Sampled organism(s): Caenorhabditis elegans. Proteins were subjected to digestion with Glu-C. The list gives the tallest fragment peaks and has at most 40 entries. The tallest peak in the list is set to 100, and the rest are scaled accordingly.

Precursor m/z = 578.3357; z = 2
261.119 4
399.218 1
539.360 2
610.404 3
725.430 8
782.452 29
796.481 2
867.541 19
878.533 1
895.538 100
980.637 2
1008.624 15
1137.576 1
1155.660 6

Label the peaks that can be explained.
mz,ion
610.404,b6
725.430,b7
782.452,b8
895.538,b9
1008.624,b10
867.541,a9

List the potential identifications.
VGRIIADGIIE
Confidence: 99%